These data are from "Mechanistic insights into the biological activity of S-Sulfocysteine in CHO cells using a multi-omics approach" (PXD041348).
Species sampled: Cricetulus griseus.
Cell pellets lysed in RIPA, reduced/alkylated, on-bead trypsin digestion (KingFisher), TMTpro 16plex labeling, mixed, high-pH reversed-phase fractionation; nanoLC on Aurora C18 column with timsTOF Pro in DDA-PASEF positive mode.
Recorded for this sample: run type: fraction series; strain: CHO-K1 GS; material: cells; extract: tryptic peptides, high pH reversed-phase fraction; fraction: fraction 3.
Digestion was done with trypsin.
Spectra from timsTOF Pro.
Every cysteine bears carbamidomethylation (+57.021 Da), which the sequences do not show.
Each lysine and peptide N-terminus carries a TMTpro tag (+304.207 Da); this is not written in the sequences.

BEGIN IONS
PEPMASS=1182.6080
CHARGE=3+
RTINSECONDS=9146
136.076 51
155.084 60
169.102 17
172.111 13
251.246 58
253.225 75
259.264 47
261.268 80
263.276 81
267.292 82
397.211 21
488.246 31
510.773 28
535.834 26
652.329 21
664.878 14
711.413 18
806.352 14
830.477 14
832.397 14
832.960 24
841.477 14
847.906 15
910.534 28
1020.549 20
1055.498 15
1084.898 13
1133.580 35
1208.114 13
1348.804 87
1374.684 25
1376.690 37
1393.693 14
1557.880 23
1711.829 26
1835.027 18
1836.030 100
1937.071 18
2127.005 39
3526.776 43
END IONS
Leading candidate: MEDPGSVLSTACGTPGYVAPEVLAQKPY
Probability correct: 0.75
Competing matches: other 0.25
Neutral mass: 3544.802 Da
Ions assigned: y5 (910.534) | y12^2+ (841.477) | y14 (1836.030) | y15 (1937.071) | b8 (1133.580) | b18 (2127.005) | y12-NH3^2+ (832.960) | b11-H2O (1374.684) | a3 (652.329) | VAPE internal (397.211) | imm Y (136.076)